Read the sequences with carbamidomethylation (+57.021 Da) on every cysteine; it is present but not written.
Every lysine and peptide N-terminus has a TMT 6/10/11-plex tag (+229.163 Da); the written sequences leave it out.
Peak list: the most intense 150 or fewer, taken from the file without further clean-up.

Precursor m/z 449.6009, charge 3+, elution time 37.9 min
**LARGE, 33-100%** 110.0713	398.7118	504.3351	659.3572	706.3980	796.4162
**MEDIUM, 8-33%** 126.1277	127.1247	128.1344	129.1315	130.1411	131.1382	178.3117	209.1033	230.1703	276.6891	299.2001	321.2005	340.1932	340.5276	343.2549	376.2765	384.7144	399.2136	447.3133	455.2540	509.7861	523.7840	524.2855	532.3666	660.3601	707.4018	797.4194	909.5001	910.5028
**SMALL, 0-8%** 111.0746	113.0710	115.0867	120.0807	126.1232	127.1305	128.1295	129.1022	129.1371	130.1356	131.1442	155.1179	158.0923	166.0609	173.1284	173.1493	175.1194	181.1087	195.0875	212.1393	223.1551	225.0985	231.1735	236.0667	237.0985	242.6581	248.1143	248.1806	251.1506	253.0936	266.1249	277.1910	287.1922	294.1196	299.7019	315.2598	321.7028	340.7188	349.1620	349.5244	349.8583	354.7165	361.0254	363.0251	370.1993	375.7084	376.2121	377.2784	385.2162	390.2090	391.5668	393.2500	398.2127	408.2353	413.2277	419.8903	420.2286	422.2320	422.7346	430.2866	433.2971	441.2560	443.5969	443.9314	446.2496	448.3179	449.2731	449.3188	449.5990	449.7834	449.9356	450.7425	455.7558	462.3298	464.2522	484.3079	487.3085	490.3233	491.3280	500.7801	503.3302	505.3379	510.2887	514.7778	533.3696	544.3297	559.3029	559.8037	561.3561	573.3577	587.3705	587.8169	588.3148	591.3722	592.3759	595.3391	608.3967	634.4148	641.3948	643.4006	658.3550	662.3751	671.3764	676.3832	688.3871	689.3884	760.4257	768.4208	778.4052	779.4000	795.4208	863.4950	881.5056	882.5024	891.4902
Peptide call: LFTDHGAK (very high)
PTMs: only the fixed ones | Molecular formula: C56[13C]8H101N13[15N]2O16 | Theoretical neutral mass: 1345.7760 Da | Mass error: +3.6 ppm | Cleavages seen: 7 of 7 | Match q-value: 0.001 | Order not shown by the fragments: none
Fragment assignments: y1 (376.2765), y2 (447.3133), y3 (504.3351), y4 (641.3948), y4(2+) (321.2005), b1 (343.2549), b2 (490.3233), b3 (591.3722), b4 (706.3980), b5(2+) (422.2320), y2-NH3 (430.2866), y3-NH3 (487.3085), y5-NH3(2+) (370.1993), y6-H2O(2+) (420.2286), b3-H2O (573.3577), b4-H2O (688.3871), b5-H2O(2+) (413.2277), a1 (315.2598), a2 (462.3298), p-H2O(3+) (443.5969), p(3+) (449.5990), int(HGA) (266.1249), H immonium (110.0713), F immonium (120.0807), cleaved tag (230.1703), reporter (126.1232), reporter (126.1277), reporter (127.1247), reporter (127.1305), reporter (128.1295), reporter (128.1344), reporter (129.1315), reporter (129.1371), reporter (130.1356), reporter (130.1411), reporter (131.1382), reporter (131.1442), H immonium+i (111.0746), cleaved tag+i (231.1735), y4(2+)+i (321.7028), y1+i (377.2784), b5(2+)+i (422.7346), p-H2O(3+)+i (443.9314), y2+i (448.3179), p(3+)+i (449.9356), b2+i (491.3280), y3+i (505.3379), b3+i (592.3759), b4+i (707.4018)

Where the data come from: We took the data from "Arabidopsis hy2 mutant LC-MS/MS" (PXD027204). The sample was prepared from Arabidopsis thaliana. Conditions of this sample: strain: Col-4; material: seedlings; genotype: wild type; medium: half-strength Murashige and Skoog, 1% sucrose, agar; fraction: 5. Proteins were cut into peptides with trypsin. Acquired on Orbitrap Fusion Lumos with HCD.